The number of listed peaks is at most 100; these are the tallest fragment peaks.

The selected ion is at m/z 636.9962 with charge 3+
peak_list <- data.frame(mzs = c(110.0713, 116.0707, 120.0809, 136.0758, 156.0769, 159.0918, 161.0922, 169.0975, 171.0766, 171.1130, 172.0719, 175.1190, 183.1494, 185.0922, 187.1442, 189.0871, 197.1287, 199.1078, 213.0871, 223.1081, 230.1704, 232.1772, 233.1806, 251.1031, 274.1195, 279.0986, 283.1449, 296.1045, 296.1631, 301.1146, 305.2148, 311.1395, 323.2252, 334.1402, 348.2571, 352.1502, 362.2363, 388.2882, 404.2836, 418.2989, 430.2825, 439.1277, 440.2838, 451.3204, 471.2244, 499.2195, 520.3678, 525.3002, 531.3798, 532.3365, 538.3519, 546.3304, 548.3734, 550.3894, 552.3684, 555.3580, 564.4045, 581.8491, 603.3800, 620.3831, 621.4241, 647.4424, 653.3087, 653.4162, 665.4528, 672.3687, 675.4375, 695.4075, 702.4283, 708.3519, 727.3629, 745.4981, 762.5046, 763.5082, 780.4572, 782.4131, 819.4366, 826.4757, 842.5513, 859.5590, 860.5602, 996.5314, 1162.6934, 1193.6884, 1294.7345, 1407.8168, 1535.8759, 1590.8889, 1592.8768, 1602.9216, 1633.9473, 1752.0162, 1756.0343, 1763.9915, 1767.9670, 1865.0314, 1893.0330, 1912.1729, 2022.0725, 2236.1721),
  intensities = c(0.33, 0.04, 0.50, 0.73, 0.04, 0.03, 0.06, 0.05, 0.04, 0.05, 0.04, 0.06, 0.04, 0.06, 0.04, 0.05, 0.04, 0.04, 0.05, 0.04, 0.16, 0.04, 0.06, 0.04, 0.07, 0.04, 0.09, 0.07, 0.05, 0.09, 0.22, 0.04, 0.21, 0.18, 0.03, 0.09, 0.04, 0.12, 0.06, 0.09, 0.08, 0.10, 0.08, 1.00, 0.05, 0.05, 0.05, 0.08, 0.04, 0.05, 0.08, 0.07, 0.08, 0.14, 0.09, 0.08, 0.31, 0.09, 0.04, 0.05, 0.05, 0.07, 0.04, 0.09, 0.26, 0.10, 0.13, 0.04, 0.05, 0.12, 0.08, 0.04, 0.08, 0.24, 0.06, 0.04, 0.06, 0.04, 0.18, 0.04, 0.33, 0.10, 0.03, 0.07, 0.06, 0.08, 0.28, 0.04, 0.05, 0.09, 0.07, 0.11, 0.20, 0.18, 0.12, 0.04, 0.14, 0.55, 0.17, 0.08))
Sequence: TSYFLC[+57.0215]YDPPTIK[+304.2071]
Probability: 99%
Modified residues: carbamidomethylation on C6 and a TMTpro tag on K13 | Elemental formula: C83[13C]7H134N16[15N]2O25S | Share of listed intensity explained: 35% | Backbone bonds with an ion: 8 of 12 | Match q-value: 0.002 | Residues whose order the peaks leave open: T1-S2, L5-D8
Fragment assignments:
  451.3204 y1
  564.4045 y2
  665.4528 y3
  762.5046 y4
  859.5590 y5
  430.2825 y5²⁺
  189.0871 b2
  352.1502 b3
  499.2195 b4
  647.4424 y3-H2O
  171.0766 b2-H2O
  334.1402 b3-H2O
  161.0922 a2
  471.2244 a4
  296.1631 PPT internal
  439.1277 C[+57.0215]YD internal
  120.0809 immonium F
  136.0758 immonium Y
  305.2148 tag ion

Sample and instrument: Sample species: Rattus norvegicus. Conditions of this sample: material: hippocampus; time: young adult (8 weeks old at start); tmt mix: ethanol gavage and water gavage rats; fraction: 2. The peptides result from digestion with trypsin. The instrument in this experiment was Q Exactive HF.